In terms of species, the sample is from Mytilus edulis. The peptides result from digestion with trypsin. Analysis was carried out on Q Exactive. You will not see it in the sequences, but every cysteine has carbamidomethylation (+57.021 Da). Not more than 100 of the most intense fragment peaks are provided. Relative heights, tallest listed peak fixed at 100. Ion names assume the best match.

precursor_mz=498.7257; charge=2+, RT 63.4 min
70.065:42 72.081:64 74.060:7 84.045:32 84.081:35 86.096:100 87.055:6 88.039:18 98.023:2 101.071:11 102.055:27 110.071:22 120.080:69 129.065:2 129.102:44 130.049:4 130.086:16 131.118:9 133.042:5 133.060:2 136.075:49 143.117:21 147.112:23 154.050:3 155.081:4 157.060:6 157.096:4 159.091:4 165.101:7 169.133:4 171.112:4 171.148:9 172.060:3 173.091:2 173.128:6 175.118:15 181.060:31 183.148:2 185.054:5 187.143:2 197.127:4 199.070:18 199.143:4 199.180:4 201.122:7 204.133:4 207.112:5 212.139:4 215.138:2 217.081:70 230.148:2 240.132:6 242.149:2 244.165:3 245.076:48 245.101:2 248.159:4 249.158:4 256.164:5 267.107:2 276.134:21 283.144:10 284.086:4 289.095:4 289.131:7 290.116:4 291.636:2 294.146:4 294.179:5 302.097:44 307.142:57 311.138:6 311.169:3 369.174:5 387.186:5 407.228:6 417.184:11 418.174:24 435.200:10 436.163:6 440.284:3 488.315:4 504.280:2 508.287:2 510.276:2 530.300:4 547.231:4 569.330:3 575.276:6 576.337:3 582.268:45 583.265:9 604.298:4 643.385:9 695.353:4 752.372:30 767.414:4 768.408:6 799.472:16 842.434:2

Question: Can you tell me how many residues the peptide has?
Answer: Residues: 8.

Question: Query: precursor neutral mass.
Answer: That works out to 995.437 Da: (m/z − 1.00728) × 2.

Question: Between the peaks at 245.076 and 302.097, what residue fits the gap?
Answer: The distance between the peaks is 57.021, which fits the residue mass of glycine (G), 57.021.

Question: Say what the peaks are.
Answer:
- 84.05: immonium E-H2O
- 84.08: immonium K-NH3
- 86.10: immonium L/I
- 88.04: a(1)
- 101.07: immonium Q
- 102.06: immonium E
- 120.08: immonium F
- 129.10: y(1)-H2O
- 130.09: y(1)-NH3
- 133.04: immonium C(cam)
- 143.12: int GI-CO
- 147.11: y(1)
- 171.11: int GI
- 217.08: a(2)
- 245.08: b(2)
- 276.13: int FQ
- 284.09: b(3)-H2O
- 289.10: int QC
- 289.13: y(2)-H2O
- 290.12: y(2)-NH3
- 291.64: y(4)²⁺
- 302.10: b(3)
- 307.14: y(2)
- 418.17: y(3)-NH3
- 435.20: y(3)
- 436.16: int FQC
- 582.27: y(4)
- 695.35: y(5)
- 752.37: y(6)

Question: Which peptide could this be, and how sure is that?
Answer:
- DEGIFQCK [firm, 99%]